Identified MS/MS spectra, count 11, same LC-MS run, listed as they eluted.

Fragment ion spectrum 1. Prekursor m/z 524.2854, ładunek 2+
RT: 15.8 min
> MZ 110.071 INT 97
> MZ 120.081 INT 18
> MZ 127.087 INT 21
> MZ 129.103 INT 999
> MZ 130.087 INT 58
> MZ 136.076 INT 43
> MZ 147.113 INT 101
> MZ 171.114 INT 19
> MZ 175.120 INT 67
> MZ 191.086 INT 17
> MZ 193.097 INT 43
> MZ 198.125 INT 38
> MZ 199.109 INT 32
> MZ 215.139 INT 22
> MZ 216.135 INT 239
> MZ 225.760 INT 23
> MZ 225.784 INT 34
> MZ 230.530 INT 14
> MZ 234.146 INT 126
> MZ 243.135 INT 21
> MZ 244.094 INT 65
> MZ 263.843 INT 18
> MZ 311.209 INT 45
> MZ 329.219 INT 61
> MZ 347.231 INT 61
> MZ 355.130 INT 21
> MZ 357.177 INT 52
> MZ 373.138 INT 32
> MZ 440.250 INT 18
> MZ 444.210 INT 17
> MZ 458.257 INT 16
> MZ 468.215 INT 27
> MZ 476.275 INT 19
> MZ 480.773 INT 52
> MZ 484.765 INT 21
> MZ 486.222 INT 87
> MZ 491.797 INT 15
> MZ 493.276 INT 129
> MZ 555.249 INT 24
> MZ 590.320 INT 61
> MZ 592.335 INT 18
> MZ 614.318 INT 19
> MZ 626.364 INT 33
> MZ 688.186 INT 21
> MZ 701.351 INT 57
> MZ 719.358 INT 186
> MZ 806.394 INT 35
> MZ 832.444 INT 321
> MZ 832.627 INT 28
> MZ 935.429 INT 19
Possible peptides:
- SKIENELSK 98%
Peak annotations: {"y1-H2O": 129.103, "y1-NH3": 130.087, "y1": 147.113, "b2-H2O": 198.125, "b2-NH3": 199.109, "int(IE-CO)": 215.139, "b2": 216.135, "y2": 234.146, "int(IE)": 243.135, "int(EN)": 244.094, "b3-H2O": 311.209, "b3": 329.219, "y3": 347.231, "int(IEN)": 357.177, "int(ENE)": 373.138, "b4-H2O": 440.250, "int(NELS)": 444.210, "y4": 476.275, "y8^2": 480.773, "int(IENE)": 486.222, "y5": 590.320, "b6": 701.351, "y6": 719.358, "y7": 832.444}

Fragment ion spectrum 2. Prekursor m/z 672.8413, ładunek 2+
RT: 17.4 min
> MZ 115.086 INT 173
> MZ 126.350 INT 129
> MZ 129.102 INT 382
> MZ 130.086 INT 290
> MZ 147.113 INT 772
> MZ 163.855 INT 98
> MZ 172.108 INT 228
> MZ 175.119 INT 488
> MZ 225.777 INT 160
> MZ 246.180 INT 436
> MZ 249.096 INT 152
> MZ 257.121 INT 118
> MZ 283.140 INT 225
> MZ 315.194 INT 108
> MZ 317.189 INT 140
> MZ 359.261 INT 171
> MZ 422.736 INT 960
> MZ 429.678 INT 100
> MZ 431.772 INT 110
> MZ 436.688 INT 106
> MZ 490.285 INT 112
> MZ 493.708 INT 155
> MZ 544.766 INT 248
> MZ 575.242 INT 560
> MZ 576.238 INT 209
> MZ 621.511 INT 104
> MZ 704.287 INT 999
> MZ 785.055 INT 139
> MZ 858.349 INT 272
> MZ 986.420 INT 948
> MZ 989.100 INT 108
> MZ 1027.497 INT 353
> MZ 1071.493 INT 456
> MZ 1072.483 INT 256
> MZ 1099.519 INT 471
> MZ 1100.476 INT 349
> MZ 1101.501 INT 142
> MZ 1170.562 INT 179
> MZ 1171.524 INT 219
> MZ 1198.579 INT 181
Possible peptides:
- SRSEDEPGQIVK 99%
Peak annotations: {"y1-H2O": 129.102, "y1-NH3": 130.086, "y1": 147.113, "y2": 246.180, "int(PGQ)": 283.140, "y3": 359.261, "b8^2": 429.678, "b9^2": 493.708, "b5": 575.242, "b6": 704.287, "b8": 858.349, "b9": 986.420, "b10": 1099.519, "b11": 1198.579}

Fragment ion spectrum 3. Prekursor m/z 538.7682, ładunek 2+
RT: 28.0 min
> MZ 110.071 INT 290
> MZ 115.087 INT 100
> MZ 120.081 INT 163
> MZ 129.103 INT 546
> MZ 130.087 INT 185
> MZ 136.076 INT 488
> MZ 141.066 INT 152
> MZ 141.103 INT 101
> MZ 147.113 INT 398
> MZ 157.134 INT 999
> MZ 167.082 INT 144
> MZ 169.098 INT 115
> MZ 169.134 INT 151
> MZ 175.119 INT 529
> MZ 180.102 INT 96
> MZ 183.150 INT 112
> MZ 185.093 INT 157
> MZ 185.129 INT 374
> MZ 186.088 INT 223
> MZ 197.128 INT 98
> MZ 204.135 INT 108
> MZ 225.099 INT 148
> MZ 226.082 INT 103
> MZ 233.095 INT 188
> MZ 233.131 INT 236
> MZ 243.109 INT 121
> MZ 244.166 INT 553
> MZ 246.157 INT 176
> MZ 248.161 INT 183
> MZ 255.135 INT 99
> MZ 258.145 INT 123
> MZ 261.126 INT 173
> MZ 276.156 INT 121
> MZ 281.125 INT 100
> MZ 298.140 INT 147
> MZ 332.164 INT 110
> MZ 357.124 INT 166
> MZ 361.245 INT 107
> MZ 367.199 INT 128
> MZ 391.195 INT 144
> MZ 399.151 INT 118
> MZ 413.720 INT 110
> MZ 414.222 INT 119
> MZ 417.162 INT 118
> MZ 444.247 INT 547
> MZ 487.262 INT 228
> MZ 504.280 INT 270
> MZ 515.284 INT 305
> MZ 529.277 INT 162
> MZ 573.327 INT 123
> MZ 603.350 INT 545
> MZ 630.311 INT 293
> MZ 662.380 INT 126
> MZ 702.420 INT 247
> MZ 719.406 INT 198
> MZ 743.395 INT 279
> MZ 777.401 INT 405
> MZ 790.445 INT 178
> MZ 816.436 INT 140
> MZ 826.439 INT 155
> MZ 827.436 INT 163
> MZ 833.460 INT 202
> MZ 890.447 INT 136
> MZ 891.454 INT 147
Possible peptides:
- EMSGVTIDPK 90%
Peak annotations: {"y1-H2O": 129.103, "y1-NH3": 130.087, "y1": 147.113, "a2": 233.095, "y2": 244.166, "y5": 573.327, "y8": 816.436}
Probably co-isolated: ALM(+15.99)LDAPAEK, 2+, precursor 537.78. Ions: b2 185.129, y2 276.156, b3 332.164, y4 444.247, y5 515.284, y6 630.311, y7 743.395

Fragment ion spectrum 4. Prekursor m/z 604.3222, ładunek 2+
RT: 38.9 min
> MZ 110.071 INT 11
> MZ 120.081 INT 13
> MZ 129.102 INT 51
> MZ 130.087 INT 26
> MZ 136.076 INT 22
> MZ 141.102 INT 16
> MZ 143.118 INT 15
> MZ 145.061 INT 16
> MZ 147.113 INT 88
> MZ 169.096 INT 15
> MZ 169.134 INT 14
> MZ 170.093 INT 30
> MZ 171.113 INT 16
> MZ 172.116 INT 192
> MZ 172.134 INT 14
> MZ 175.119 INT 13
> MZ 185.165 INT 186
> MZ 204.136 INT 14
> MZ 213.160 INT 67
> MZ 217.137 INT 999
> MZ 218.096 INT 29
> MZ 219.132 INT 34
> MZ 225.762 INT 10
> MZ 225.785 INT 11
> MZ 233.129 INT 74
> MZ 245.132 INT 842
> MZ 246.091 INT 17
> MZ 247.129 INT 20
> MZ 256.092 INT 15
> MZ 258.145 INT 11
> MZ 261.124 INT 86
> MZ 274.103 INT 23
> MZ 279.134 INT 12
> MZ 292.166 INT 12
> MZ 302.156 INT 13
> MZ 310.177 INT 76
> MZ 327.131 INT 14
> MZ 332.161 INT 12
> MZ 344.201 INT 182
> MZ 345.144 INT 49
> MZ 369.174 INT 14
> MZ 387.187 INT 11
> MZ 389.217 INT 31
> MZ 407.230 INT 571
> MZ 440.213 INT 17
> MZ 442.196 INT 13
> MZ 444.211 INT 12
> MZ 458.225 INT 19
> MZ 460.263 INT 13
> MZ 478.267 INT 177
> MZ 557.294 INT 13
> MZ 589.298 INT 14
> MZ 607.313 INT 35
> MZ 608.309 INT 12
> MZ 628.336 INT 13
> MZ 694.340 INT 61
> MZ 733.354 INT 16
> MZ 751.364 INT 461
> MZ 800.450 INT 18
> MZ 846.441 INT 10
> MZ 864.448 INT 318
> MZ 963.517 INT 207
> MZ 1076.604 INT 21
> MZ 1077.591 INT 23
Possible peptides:
- MLVIGSEAPYK 99%
Peak annotations: {"y1-H2O": 129.102, "y1-NH3": 130.087, "imm. Y": 136.076, "int(AP-CO)": 141.102, "int(IG-CO)": 143.118, "int(GS)": 145.061, "y1": 147.113, "int(AP)": 169.096, "int(IG)": 171.113, "int(LV-CO)": 185.165, "int(LV)": 213.160, "a2": 217.137, "int(PY-CO)": 233.129, "b2": 245.132, "int(GSE-H2O)": 256.092, "int(IGS)": 258.145, "int(PY)": 261.124, "int(GSE)": 274.103, "y2-H2O": 292.166, "y2": 310.177, "int(APY)": 332.161, "b3": 344.201, "int(GSEA)": 345.144, "int(IGSE)": 387.187, "y3-H2O": 389.217, "y3": 407.230, "y4": 478.267, "y5-H2O": 589.298, "y5": 607.313, "y6": 694.340, "y7-H2O": 733.354, "y7": 751.364, "y8-H2O": 846.441, "y8": 864.448, "y9": 963.517, "y10": 1076.604}

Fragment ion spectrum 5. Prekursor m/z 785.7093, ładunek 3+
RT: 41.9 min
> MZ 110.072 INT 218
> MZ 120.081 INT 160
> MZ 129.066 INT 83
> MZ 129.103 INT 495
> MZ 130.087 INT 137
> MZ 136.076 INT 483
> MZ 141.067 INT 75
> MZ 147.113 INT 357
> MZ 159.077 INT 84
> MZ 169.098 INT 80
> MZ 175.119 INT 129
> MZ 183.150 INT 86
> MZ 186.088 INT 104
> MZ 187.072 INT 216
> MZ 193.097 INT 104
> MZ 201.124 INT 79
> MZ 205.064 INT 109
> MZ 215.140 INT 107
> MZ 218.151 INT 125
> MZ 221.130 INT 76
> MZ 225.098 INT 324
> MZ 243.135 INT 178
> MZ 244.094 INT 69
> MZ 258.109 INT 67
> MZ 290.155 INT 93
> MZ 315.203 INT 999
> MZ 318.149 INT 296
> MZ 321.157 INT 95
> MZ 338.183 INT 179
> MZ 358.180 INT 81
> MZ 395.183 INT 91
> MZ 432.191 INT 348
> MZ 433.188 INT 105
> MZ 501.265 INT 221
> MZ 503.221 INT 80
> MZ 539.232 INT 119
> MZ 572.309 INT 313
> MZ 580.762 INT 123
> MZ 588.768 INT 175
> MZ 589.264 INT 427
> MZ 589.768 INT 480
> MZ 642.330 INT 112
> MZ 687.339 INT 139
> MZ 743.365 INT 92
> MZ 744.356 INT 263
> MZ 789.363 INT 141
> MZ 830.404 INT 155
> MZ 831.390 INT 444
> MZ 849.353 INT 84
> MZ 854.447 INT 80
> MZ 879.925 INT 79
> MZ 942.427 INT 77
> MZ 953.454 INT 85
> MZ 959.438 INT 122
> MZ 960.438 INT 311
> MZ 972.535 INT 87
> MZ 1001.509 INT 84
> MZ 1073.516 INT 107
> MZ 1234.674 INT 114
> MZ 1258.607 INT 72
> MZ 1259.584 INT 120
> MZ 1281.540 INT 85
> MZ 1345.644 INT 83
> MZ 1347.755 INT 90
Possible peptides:
- GAGYTFGQDISEQFHQTNNLK 90%
Peak annotations: {"imm. H": 110.072, "imm. F": 120.081, "b2": 129.066, "y1-H2O": 129.103, "y1-NH3": 130.087, "imm. Y": 136.076, "y1": 147.113, "b3": 186.088, "b5-H2O": 432.191, "y8^2": 501.265, "y5-NH3": 572.309, "y7": 854.447, "y15^2": 879.925, "y16^2": 953.454, "y8": 1001.509, "y10": 1258.607, "y11": 1345.644}

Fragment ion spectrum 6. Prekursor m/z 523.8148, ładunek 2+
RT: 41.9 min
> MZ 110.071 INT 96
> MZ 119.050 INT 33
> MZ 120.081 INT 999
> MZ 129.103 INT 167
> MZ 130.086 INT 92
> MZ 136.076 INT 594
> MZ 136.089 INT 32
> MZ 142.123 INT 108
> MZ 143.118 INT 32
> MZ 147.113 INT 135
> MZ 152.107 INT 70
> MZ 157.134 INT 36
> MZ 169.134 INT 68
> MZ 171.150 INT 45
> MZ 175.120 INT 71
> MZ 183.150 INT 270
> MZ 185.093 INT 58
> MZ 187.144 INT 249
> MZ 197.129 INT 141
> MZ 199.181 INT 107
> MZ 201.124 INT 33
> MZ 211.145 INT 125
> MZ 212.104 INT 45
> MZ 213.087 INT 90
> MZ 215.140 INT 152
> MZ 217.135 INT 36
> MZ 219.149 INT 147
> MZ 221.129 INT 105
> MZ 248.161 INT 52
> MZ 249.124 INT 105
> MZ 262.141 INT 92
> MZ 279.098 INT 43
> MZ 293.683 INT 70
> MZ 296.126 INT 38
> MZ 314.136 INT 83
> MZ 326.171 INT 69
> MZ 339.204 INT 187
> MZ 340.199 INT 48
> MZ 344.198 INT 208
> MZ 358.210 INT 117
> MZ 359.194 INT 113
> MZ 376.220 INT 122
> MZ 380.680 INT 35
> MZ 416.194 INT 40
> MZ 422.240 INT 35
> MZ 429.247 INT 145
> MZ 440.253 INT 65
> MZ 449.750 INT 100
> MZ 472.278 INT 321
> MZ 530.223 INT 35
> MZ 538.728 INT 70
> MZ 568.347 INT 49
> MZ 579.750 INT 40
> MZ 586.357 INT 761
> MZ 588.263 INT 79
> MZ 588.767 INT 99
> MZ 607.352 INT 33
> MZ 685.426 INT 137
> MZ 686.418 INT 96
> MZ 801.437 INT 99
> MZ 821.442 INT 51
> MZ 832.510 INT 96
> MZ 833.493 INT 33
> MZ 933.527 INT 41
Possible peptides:
- LTFVPIQTK 99%
Peak annotations: {"imm. F": 120.081, "y1-H2O": 129.103, "y1-NH3": 130.086, "y1": 147.113, "int(PI-CO)": 183.150, "a2": 187.144, "b2-H2O": 197.129, "int(PI)": 211.145, "b2": 215.140, "int(TF-CO)": 221.129, "y2": 248.161, "int(TF)": 249.124, "y5^2": 293.683, "int(PIQ)": 339.204, "b3-H2O": 344.198, "y3-H2O": 358.210, "y3-NH3": 359.194, "y3": 376.220, "int(PIQT)": 440.253, "y4-NH3": 472.278, "y5-H2O": 568.347, "y5": 586.357, "y6": 685.426}

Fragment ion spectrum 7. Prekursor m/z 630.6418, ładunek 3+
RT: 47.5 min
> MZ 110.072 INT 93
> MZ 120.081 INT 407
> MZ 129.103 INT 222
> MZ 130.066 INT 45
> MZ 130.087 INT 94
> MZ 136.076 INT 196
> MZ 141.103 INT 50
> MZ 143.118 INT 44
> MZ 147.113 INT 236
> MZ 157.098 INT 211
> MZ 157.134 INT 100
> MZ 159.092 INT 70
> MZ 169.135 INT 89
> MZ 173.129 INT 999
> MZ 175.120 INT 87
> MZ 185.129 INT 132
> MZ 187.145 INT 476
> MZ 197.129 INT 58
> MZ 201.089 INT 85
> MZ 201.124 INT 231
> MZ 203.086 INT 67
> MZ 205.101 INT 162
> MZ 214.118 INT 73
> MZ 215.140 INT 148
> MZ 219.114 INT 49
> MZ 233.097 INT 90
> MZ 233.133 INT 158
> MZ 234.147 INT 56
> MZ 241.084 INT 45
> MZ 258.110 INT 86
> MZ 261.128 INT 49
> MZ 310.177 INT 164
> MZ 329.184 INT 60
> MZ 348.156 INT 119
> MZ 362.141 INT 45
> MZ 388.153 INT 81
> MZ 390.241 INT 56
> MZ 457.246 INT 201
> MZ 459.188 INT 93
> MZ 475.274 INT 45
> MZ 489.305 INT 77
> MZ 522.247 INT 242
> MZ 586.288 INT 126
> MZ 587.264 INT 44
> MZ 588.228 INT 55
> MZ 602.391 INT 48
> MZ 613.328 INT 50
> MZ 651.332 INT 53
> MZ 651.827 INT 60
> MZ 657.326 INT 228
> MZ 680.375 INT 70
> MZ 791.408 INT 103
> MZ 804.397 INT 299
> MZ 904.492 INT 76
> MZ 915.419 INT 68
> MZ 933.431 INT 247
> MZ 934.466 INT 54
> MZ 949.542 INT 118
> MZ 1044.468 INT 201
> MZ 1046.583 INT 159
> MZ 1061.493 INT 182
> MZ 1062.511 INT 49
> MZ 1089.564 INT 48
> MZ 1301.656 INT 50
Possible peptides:
- TMEINPDNGIMEELRK 90%
Peak annotations: {"y1-H2O": 129.103, "y1-NH3": 130.087, "y1": 147.113, "a2": 205.101, "b2": 233.097, "y5-NH3^2": 329.184, "b3": 362.141, "y11^2": 651.332, "y11": 1301.656}

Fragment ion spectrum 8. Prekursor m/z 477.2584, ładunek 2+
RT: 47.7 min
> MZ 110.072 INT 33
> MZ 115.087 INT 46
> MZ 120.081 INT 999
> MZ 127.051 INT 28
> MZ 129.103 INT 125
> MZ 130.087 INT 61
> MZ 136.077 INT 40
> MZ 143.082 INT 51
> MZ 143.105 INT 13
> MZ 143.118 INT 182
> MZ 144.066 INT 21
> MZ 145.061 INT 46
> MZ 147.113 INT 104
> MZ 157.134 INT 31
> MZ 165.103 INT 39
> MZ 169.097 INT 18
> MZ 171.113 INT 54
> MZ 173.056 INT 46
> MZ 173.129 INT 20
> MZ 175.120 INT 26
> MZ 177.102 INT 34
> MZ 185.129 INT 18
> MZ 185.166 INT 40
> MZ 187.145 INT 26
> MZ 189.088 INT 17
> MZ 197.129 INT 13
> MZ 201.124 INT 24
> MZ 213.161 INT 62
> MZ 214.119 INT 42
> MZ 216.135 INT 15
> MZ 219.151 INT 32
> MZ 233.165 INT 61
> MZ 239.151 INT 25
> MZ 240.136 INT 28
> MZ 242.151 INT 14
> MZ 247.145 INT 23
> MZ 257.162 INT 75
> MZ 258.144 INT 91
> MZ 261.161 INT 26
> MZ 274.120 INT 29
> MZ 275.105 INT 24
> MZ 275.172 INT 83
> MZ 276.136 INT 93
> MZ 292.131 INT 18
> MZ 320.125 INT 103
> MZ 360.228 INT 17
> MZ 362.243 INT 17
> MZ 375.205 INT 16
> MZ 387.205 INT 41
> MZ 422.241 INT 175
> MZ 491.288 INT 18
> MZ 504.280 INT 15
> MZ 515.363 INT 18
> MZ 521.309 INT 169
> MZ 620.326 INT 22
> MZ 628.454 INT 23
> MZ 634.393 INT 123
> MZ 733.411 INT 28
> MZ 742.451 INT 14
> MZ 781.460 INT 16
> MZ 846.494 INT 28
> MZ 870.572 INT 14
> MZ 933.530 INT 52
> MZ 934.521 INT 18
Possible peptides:
- DGFIVFQK 99%
Peak annotations: {"imm. F": 120.081, "y1-H2O": 129.103, "y1-NH3": 130.087, "a2": 145.061, "y1": 147.113, "b2": 173.056, "int(IV-CO)": 185.166, "int(IV)": 213.161, "int(VF-CO)": 219.151, "int(VF)": 247.145, "y2-H2O": 257.162, "y2-NH3": 258.144, "y4^2": 261.161, "y2": 275.172, "int(FQ)": 276.136, "a3": 292.131, "b3": 320.125, "int(FIV)": 360.228, "int(VFQ)": 375.205, "y3": 422.241, "y4-NH3": 504.280, "y4": 521.309, "y5": 634.393, "y6": 781.460}
Probably co-isolated: GLAAALSLLEESKK, 3+, precursor 477.28. Ions: b2 171.113, b3 242.151, y3 362.243, y4 491.288, y5 620.326, y6 733.411, y7 846.494, y8 933.530

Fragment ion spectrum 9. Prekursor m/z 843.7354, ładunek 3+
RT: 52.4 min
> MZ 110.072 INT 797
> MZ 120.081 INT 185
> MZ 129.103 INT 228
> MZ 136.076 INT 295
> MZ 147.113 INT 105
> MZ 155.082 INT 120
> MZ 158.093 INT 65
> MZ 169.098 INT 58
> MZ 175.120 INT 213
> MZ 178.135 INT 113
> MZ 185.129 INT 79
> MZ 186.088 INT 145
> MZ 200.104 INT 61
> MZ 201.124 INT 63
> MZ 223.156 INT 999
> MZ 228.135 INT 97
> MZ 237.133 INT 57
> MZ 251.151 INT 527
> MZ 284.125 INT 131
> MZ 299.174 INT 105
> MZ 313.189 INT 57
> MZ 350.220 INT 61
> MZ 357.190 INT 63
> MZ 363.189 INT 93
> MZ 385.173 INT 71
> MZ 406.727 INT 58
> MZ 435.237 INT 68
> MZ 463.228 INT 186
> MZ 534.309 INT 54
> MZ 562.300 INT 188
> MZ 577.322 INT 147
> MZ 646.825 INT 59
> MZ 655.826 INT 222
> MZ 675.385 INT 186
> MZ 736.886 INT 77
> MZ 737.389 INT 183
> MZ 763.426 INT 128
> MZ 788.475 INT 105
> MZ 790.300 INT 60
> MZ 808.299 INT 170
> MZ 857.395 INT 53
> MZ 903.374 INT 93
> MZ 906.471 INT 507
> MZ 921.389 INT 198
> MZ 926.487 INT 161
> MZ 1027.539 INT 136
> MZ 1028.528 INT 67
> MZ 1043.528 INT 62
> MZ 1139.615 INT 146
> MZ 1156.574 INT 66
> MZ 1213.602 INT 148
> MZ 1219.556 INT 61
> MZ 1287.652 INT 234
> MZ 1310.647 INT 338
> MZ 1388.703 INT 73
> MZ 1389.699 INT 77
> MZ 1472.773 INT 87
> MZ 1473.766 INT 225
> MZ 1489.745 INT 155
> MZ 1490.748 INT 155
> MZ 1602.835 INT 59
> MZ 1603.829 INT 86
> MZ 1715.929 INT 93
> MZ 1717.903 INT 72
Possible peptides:
- ISM(+15.99)SEEDLLNAPGETYSVTLSEK 99%
Peak annotations: {"y1-H2O": 129.103, "imm. Y": 136.076, "y1": 147.113, "b2": 201.124, "int(PGE)": 284.125, "int(LNA)": 299.174, "y3": 363.189, "int(PGET)": 385.173, "y5": 577.322, "y12-H2O^2": 646.825, "y12^2": 655.826, "y7": 763.426, "b7-H2O": 790.300, "b7": 808.299, "b8-CH4SO": 857.395, "b8-H2O": 903.374, "b8": 921.389, "y8": 926.487, "y9": 1027.539, "y10": 1156.574, "y11": 1213.602, "b11": 1219.556, "y12": 1310.647}
Probably co-isolated: HIPDLHVLITTPFHPAYVTAER, 3+, precursor 843.12. Ions: y1 175.120, b2 251.151, y8 906.471, y9 1043.528, y11 1287.652, y12 1388.703, y13 1489.745, y14 1602.835

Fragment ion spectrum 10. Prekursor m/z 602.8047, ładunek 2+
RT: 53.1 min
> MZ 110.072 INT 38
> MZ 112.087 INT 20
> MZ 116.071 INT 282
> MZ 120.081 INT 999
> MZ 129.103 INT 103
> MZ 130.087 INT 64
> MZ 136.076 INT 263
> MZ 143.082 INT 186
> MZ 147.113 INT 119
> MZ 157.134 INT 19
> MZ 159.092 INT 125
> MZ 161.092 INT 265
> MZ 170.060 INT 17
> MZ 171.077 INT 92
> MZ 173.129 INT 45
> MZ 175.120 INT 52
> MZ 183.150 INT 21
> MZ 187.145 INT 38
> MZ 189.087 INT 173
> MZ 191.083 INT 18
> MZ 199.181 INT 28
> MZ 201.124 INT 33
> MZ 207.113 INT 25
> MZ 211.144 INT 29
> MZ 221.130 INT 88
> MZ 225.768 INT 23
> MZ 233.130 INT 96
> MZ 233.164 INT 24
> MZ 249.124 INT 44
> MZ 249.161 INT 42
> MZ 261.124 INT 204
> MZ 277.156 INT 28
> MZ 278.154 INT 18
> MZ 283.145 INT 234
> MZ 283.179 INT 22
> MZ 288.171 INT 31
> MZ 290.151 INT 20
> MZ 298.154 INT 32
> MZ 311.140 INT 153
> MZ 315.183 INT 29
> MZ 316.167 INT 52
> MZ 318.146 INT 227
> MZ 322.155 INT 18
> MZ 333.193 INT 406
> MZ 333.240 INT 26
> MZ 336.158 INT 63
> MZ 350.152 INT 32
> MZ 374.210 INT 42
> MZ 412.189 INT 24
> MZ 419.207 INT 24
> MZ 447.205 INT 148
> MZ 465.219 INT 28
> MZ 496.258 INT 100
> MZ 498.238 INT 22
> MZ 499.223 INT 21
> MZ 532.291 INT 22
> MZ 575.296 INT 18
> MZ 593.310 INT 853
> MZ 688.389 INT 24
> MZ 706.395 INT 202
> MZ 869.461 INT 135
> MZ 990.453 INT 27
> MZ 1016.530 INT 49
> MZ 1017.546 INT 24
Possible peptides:
- STFYIPYWK 99%
Peak annotations: {"imm. F": 120.081, "y1-H2O": 129.103, "y1-NH3": 130.087, "imm. Y": 136.076, "y1": 147.113, "imm. W": 159.092, "a2": 161.092, "b2-H2O": 171.077, "int(IP-CO)": 183.150, "b2": 189.087, "int(IP)": 211.144, "int(TF-CO)": 221.130, "int(PY-CO)": 233.130, "int(TF)": 249.124, "int(YI-CO)": 249.161, "int(PY)": 261.124, "int(YI)": 277.156, "int(FY-CO)": 283.145, "int(FY)": 311.140, "y2-H2O": 315.183, "y2-NH3": 316.167, "b3-H2O": 318.146, "int(YW-CO)": 322.155, "y2": 333.193, "b3": 336.158, "int(YW)": 350.152, "int(YIP)": 374.210, "int(TFY)": 412.189, "int(PYW)": 447.205, "y3": 496.258, "b4": 499.223, "y4-H2O": 575.296, "y4": 593.310, "y5": 706.395, "y6": 869.461, "y7": 1016.530}

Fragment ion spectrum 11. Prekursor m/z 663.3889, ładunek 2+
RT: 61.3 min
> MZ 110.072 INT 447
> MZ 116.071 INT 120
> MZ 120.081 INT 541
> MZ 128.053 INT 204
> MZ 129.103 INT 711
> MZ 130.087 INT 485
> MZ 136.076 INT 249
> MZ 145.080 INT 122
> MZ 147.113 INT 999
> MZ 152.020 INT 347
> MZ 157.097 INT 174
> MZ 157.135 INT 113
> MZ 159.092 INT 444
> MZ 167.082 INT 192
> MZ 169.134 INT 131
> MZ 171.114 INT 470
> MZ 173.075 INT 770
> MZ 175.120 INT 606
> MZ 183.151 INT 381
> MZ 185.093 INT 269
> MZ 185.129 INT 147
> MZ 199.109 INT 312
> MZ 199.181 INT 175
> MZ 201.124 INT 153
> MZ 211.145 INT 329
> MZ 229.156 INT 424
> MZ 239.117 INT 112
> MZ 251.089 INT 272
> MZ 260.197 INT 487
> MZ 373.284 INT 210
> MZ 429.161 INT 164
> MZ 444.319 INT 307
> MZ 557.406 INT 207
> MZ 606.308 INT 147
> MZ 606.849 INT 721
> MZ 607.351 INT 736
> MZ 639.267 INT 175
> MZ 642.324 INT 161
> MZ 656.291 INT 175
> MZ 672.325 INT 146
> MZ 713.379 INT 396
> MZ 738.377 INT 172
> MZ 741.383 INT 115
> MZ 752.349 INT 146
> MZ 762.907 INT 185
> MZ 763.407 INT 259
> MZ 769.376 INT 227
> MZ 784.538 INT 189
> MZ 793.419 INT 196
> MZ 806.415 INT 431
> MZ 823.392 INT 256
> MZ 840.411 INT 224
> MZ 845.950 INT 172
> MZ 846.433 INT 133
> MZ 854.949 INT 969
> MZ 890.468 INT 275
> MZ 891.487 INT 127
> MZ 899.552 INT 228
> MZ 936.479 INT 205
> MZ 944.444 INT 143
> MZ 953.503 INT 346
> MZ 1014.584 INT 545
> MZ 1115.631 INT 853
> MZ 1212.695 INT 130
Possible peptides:
- LPTDDNLLALIK 99%
Peak annotations: {"y1-H2O": 129.103, "y1-NH3": 130.087, "y1": 147.113, "a2": 183.151, "b2": 211.145, "y2": 260.197, "y3": 373.284, "int(PTDD)": 429.161, "y4": 444.319, "y5": 557.406, "y11^2": 606.849, "y11^2+i": 607.351, "b6-NH3": 639.267, "b6": 656.291, "a7": 741.383, "b7-NH3": 752.349, "b7": 769.376, "y7": 784.538, "y8": 899.552, "b9-NH3": 936.479, "b9": 953.503, "y9": 1014.584, "y10": 1115.631, "y11": 1212.695}

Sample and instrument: Digestion protease: trypsin. Fragmentation technique: HCD.